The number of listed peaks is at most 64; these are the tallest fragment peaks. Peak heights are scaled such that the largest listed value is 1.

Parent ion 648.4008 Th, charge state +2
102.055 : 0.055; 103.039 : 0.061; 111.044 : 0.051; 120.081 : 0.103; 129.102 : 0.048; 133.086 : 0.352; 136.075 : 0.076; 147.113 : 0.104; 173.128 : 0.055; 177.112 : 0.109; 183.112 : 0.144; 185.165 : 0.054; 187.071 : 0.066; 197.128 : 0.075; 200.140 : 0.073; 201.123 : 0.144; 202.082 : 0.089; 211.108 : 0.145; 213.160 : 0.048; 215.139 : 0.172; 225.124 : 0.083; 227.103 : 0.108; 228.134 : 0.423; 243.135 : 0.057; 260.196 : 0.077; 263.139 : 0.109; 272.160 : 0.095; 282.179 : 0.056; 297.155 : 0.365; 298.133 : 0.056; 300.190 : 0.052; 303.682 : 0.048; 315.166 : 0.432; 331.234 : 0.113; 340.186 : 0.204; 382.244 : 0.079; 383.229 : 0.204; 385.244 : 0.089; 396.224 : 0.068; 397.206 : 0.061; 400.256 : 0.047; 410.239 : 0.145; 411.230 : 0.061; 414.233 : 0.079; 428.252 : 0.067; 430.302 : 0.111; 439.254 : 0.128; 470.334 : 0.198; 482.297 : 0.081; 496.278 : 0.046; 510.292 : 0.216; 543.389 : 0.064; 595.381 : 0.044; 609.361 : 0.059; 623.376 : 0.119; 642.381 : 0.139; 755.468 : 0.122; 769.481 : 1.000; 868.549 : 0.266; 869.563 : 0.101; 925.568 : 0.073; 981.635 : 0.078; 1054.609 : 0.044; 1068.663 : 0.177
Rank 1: LNSLVPEIVALK 99%
Calculated monoisotopic mass: 1294.7860 Da
Error: +0.8 ppm
Explained intensity: 70%
Cleavages seen: 9 of 11
Neutral mass: 1294.787 Da
Peak annotations:
| m/z | ion |
|---|---|
| 769.481 | y_7 |
| 315.166 | b_3 |
| 228.134 | b_2 |
| 297.155 | b_3-H2O |
| 868.549 | y_8 |
| 510.292 | b_5-NH3 |
| 340.186 | internal PEI |
| 1068.663 | y_10 |
| 215.139 | internal EI-CO |
| 211.108 | b_2-NH3 |
| 410.239 | b_4-H2O |
| 183.112 | internal SL-H2O |
| 201.123 | internal SL |
| 439.254 | internal LVPE |
| 623.376 | internal PEIVAL |
| 331.234 | y_3 |
| 430.302 | y_4 |
| 227.103 | internal PE |
| 147.113 | y_1 |
| 202.082 | internal NS |
| 385.244 | y_7^2+ |
| 225.124 | internal EI-H2O |
| 414.233 | internal NSLV |
| 981.635 | y_9 |
| 260.196 | y_2 |
| 197.128 | internal VP |
| 200.140 | a_2 |
| 428.252 | b_4 |
| 543.389 | y_5 |
| 243.135 | internal EI |
| 282.179 | internal SLV-H2O |
| 102.055 | imm E |
| 173.128 | internal SL-CO |
| 185.165 | internal LV-CO |
| 300.190 | internal SLV |
| 129.102 | y_1-H2O |
| 213.160 | internal LV |
| 400.256 | a_4 |

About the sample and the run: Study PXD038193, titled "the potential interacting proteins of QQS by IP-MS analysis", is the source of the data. Sample organism: Arabidopsis thaliana. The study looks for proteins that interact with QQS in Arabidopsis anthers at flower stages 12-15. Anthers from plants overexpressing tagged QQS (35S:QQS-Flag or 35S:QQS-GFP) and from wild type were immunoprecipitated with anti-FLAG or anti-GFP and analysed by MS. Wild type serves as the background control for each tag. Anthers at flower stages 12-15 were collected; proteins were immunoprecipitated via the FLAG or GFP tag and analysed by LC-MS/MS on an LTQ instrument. Sample details: material: anthers; time: flower stage 12-15; genotype: QQS overexpression (35S:QQS-Flag); extract: anti-FLAG immunoprecipitation. Enzymatic digestion was performed using trypsin. Recorded with HCD fragmentation (instrument: LTQ).